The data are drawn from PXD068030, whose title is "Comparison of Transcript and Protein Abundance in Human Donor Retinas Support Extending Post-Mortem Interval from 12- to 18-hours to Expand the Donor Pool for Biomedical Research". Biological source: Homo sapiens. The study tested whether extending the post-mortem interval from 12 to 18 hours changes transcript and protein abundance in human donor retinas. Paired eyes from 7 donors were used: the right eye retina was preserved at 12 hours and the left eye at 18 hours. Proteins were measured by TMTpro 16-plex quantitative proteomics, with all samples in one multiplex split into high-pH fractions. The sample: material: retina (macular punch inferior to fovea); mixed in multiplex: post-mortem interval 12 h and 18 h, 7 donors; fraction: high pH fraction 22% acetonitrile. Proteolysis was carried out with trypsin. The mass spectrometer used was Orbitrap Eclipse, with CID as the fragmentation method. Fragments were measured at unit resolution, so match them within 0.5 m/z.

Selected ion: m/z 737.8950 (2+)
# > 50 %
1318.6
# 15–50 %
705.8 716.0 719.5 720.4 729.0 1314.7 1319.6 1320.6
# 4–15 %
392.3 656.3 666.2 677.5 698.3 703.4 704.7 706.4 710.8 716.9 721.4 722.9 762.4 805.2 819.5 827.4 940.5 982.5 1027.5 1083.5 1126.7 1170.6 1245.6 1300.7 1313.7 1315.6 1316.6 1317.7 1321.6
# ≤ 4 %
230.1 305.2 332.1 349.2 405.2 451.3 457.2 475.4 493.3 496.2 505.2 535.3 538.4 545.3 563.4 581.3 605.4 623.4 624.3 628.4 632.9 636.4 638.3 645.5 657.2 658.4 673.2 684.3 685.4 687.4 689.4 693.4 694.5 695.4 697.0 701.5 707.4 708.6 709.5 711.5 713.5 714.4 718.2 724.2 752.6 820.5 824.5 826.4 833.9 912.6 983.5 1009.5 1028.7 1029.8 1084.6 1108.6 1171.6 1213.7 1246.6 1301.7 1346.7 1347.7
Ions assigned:
349.2,y3
535.3,y5
762.4,y8
819.5,y9
982.5,y10
1083.5,y11
392.3,b1
493.3,b2
656.3,b3
713.5,b4
827.4,b6
940.5,b7
1027.5,b8
1126.7,b9
1213.7,b10
1300.7,b11
687.4,y7-H2O
475.4,b2-H2O
638.3,b3-H2O
1009.5,b8-H2O
1108.6,b9-H2O
628.4,a3
729.0,prec-H2O 2+
657.2,b3 isotope
820.5,y9 isotope
983.5,y10 isotope
1028.7,b8 isotope
1084.6,y11 isotope
1301.7,b11 isotope
Assignment: (+304.21)-STYGGGLSVSSR
Confidence in the match: 0.99
Modifications: a TMTpro tag on the N-terminus
Molecular formula: C56[13C]7H104N16[15N]2O22
Calculated mass: 1473.7748 Da
Error: +0.4 ppm
Bond coverage: 10 of 11
Termini: one end was not made by the enzyme
Order taken from the database: none